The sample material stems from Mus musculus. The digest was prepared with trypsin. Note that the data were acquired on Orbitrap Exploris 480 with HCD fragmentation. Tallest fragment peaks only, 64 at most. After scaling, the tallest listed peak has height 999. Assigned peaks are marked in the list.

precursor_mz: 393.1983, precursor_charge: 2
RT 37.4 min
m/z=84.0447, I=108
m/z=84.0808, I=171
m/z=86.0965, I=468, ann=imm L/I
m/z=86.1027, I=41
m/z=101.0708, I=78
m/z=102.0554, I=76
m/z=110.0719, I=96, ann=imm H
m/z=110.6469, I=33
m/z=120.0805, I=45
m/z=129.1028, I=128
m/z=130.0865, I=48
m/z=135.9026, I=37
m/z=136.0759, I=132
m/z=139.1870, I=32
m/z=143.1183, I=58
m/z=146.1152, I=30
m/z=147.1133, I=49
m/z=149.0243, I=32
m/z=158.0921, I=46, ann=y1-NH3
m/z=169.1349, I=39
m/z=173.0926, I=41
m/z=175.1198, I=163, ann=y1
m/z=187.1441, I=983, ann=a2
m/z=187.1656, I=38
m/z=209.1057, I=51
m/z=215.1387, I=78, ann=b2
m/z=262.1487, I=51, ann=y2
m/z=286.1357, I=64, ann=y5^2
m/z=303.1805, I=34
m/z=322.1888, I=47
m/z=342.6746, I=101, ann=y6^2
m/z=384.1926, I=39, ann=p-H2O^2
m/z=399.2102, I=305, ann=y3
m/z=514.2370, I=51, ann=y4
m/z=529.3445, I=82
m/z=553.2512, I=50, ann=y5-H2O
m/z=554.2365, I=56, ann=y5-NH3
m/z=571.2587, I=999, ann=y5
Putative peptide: TIGDHSR (98%)
Modifications: none
Molecular formula: C31H52N12O12
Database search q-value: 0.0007
Precursor neutral mass: 784.382 Da